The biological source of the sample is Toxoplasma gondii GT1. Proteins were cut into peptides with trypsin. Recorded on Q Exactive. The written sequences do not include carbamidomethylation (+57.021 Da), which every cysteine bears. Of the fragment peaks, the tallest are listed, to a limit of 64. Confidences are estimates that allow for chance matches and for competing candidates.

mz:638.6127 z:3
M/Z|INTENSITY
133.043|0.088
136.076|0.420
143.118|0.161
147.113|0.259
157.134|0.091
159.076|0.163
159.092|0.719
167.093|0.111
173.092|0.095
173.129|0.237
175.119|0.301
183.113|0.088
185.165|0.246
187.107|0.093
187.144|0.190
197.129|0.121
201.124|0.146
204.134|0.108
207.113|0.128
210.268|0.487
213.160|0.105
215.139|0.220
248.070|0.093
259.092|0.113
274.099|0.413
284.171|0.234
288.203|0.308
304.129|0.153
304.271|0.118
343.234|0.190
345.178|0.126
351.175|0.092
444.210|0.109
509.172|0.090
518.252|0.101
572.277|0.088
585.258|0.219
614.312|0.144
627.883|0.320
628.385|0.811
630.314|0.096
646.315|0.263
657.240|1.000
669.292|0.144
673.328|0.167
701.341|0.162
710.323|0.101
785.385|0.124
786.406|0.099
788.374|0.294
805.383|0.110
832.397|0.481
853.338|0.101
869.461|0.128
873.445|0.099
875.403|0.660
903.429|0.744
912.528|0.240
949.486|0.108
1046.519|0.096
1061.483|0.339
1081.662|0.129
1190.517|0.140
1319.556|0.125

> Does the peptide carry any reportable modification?
No, none to report.

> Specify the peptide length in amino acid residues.
The peptide has 16 residues.

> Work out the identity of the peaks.
147.113,y1 +K
284.171,y2 +H
614.312,y5 +AQM
701.341,y6 +S
351.175,y6²⁺
788.374,y7 +S
875.403,y8 +S
1061.483,y9 +W
1190.517,y10 +E
1319.556,y11 +E
853.338,b7
133.043,C(cam) immonium
159.092,W immonium

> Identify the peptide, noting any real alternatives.
ICSSFEEWSSSAQMHK (0.90) / ISCSFEEWSSSAQMHK (0.10)
Two adjacent residues could be the other way round.

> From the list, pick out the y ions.
y1, y2, y5, y6, y7, y8, y9, y10 and y11.

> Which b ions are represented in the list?
b7.

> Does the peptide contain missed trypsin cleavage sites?
The peptide contains none.